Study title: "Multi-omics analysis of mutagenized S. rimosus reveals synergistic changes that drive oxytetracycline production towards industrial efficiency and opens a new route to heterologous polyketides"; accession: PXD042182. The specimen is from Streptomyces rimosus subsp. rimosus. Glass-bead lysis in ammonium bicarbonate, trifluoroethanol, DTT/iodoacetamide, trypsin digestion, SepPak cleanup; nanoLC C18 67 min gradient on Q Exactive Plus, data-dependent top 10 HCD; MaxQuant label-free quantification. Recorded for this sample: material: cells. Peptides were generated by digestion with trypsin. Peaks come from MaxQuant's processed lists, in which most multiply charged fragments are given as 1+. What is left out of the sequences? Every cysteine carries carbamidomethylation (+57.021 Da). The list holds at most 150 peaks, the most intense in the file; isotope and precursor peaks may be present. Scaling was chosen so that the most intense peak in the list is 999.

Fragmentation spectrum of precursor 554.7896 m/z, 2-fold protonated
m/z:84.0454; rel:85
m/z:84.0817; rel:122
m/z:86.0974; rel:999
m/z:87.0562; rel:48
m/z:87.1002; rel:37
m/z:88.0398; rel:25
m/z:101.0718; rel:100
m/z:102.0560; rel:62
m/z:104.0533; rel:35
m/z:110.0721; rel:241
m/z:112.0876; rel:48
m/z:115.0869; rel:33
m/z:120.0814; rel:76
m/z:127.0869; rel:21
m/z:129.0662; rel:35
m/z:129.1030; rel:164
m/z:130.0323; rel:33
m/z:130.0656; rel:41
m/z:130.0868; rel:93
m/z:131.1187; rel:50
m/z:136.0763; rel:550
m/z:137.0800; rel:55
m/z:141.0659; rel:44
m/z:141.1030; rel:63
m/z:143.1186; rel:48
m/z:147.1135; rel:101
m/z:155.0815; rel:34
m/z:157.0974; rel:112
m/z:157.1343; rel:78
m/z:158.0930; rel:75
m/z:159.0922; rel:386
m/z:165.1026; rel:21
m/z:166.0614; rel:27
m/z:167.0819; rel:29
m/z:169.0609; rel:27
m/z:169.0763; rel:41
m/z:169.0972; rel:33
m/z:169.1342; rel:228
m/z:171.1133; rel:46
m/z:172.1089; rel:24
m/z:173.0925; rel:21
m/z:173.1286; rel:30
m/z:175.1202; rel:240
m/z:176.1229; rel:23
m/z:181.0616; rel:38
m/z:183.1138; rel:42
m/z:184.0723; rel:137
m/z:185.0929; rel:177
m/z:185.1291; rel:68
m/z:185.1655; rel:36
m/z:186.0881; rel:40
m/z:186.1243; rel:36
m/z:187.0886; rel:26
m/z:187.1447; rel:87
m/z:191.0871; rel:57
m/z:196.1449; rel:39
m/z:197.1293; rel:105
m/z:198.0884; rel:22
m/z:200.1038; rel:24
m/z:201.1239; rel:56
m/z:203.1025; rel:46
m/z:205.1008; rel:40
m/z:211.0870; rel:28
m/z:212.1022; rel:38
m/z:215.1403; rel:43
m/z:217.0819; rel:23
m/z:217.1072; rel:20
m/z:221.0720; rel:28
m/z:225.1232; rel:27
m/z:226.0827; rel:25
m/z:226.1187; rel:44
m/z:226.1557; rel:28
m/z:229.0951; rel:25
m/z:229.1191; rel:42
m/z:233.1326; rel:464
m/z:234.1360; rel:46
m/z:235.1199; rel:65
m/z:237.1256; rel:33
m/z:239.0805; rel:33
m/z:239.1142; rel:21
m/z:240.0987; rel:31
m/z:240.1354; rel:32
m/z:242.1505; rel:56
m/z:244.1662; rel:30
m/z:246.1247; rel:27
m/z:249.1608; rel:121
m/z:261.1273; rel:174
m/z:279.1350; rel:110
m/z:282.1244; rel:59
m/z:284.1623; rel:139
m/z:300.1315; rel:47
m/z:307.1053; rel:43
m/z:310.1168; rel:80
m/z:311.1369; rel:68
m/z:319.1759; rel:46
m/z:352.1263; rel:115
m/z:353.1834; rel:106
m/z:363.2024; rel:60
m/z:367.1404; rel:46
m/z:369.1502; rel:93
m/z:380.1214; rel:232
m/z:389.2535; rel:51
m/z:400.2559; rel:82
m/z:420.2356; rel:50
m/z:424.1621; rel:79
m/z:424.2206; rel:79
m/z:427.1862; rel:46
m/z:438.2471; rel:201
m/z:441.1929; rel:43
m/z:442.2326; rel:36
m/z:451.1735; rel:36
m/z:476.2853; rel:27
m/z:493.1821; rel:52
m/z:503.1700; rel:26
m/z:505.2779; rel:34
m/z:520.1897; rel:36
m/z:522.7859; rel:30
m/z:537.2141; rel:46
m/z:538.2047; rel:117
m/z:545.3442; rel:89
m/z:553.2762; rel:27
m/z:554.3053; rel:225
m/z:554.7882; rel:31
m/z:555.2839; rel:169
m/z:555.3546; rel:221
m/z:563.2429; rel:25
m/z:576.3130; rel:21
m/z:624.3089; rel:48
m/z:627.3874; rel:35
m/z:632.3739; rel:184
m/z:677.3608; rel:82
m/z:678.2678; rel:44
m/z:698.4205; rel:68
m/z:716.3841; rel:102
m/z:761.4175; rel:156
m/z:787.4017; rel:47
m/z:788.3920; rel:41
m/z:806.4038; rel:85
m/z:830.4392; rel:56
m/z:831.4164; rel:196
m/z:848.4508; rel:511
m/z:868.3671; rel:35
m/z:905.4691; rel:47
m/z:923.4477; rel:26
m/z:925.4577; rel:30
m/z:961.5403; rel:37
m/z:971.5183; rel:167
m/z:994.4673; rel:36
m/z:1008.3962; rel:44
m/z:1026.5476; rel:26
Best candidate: M[Oxidation]LSESGVTLR
Est. probability: 0.99
PTMs: oxidation on M1
Calculated monoisotopic mass: 1107.5594 Da
Cleavages seen: 7 of 9
From protein: Helix-turn-helix domain-containing protein (SRIMR7_31885, A0ABY3ZAG7)
Taxon: Streptomyces rimosus
Neutral mass: 1107.565 Da
Order not fixed by the main ion series: G6-V7, T8-L9
Assignments: 84.0454 is Imm-E-H2O, 86.0974 is Imm-L/I, 87.1002 is Imm-L/I iso1, 102.0560 is Imm-E, 104.0533 is Imm-M, 112.0876 is Imm-R-NH3, 158.0930 is y1-NH3, 175.1202 is y1, 176.1229 is y1 iso1, 197.1293 is b2-CH4SO, 233.1326 is a2, 234.1360 is a2 iso1, 261.1273 is b2, 284.1623 is b3-CH4SO, 389.2535 is y3, 545.3442 is y5, 554.7882 is precursor^2+, 632.3739 is y6, 761.4175 is y7, 830.4392 is y8-H2O, 831.4164 is y8-NH3, 848.4508 is y8, 961.5403 is y9